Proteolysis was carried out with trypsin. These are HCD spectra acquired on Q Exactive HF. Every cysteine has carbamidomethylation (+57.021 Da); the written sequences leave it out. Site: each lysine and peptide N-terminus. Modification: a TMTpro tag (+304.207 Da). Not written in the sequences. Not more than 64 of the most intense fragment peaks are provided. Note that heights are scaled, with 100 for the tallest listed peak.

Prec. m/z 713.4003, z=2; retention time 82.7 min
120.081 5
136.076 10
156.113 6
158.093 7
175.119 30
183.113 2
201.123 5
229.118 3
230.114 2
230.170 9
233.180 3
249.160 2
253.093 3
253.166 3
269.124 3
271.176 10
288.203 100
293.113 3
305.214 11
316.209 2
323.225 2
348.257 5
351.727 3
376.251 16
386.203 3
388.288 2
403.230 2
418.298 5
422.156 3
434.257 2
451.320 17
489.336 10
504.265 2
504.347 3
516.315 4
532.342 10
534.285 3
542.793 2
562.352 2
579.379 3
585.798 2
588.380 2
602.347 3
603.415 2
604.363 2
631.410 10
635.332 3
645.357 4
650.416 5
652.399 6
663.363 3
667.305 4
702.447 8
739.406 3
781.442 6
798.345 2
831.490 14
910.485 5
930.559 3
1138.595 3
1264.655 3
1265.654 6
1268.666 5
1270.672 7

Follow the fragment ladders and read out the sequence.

Charge 2+ and m/z 713.4003 put the neutral mass of the precursor at 1424.786 Da.

Starting from water plus a proton (19.018), the y series reads from the C-terminus:
y1 175.119: +156.101 = R
y2 288.203: +113.084 = L/I
y3 403.230: +115.027 = D
y4 516.315: +113.085 = L/I
y5 645.357: +129.042 = E
Interval from the last y ion to the full peptide (MH+): 780.44 = unidentified residues

b series (read from the N-terminus; start 1.007, a proton):
b1 376.251: +375.244 = A with the terminal +304.21
b2 489.336: +113.085 = L/I
b3 652.399: +163.063 = Y
b4 781.442: +129.043 = E
b5 910.485: +129.043 = E
b7 1138.595: +228.110 = a mass that would fit D + L/I, or E + V, or M + P
Spacing between the final b ion and MH+ minus water: 269.19 = a mass that would fit L/I + R

The matched sequence, ALYEELDLR, has a theoretical mass of 1424.784 Da. These steps cannot tell L from I.

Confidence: 0.99
What each peak is: y2 at 288.203; y1 at 175.119; b1 at 376.251; intact tag at 305.214; b2 at 489.336; y2-17 at 271.176; imm Y at 136.076; y1-17 at 158.093; b3 at 652.399; b4 at 781.442; b5 at 910.485; a1 at 348.257; int LD-28 at 201.123; y5 at 645.357; y4 at 516.315; int YEE at 422.156; int YE at 293.113; y3-17 at 386.203; int LD at 229.118; b7 at 1138.595; y3 at 403.230